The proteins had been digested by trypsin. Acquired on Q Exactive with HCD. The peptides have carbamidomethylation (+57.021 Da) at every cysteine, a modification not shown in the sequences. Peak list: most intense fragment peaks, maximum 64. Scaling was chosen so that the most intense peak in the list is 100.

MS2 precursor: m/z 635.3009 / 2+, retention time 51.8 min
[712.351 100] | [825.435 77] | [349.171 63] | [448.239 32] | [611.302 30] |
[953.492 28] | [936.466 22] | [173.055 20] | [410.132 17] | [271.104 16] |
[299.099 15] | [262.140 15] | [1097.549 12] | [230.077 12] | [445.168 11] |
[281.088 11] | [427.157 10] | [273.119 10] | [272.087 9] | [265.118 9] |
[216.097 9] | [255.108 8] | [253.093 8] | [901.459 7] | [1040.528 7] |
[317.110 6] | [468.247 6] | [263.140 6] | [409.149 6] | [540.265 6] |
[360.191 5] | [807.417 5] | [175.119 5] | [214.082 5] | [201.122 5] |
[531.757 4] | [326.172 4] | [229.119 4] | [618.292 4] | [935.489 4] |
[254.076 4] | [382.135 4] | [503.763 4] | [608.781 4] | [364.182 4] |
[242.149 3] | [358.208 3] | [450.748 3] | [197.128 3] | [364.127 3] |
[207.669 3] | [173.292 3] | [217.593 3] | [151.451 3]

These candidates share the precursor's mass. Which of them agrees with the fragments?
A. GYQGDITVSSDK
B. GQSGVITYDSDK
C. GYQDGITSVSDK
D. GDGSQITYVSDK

Choice D, GDGSQITYVSDK. Tally of matched b and y ions: 2 for A, 3 for B, 3 for C and 13 for D.

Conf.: 0.99
Fragment ions: 173.055: b2; 216.097: internal SQ; 230.077: b3; 242.149: internal QI; 255.108: internal GSQ-18; 262.140: y2; 263.140: internal YV; 265.118: internal TY; 273.119: internal GSQ; 299.099: b4-18; 317.110: b4; 349.171: y3; 427.157: b5-18; 445.168: b5; 448.239: y4; 468.247: y8-18^2; 611.302: y5; 712.351: y6; 807.417: y7-18; 825.435: y7; 935.489: y8-18; 936.466: y8-17; 953.492: y8; 1040.528: y9; 1097.549: y10